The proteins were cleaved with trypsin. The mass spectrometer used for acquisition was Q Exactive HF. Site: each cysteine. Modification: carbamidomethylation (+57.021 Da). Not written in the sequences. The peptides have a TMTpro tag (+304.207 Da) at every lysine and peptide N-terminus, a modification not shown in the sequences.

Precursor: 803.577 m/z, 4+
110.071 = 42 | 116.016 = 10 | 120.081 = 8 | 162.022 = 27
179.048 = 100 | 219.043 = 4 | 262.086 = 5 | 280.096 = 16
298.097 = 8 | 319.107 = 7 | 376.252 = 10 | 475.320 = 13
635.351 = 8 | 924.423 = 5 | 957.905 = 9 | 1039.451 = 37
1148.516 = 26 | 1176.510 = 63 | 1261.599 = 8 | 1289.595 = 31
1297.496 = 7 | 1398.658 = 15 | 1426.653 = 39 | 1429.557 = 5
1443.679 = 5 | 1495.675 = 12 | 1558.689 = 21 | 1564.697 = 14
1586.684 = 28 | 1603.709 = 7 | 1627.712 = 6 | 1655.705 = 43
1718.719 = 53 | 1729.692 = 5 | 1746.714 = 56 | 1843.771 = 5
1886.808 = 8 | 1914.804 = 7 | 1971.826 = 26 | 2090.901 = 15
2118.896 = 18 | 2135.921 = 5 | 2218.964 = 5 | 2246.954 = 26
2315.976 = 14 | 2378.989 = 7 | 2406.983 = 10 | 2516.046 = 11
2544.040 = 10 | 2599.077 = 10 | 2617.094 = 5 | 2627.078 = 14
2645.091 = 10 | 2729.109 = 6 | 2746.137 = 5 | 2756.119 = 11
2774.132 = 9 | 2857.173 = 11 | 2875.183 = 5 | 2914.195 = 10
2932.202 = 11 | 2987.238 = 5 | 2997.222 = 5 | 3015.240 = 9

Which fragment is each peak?
ion	m/z
imm H	110.071
imm F	120.081
y1	179.048
y2-H2O	262.086
y2	280.096
internal-HC	298.097
y3-H2O	319.107
b1	376.252
b2	475.320
b3	635.351
b5	924.423
b13++	957.905
b6	1039.451
a7	1148.516
b7	1176.510
a8	1261.599
b8	1289.595
y11	1297.496
a9	1398.658
b9	1426.653
a10	1558.689
b10	1586.684
a11	1718.719
b11	1746.714
b12	1843.771
a13	1886.808
b13	1914.804
b14	1971.826
a15	2090.901
b15	2118.896
a16	2218.964
b16	2246.954
a17	2378.989
b17	2406.983
a18	2516.046
b18	2544.040
a19	2617.094
b19-H2O	2627.078
b19	2645.091
a20	2746.137
b20-H2O	2756.119
b20	2774.132
b21-H2O	2857.173
b21	2875.183
b22-H2O	2914.195
b22	2932.202
b23-H2O	3015.240

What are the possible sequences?
AVCCEDHIHCCPAGFQCHTETGTC
How sure: secure

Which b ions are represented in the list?
b1, b2, b3, b5, b6, b7, b8, b9, b10, b11, b12, b13, b14, b15, b16, b17, b18, b19, b20, b21 and b22.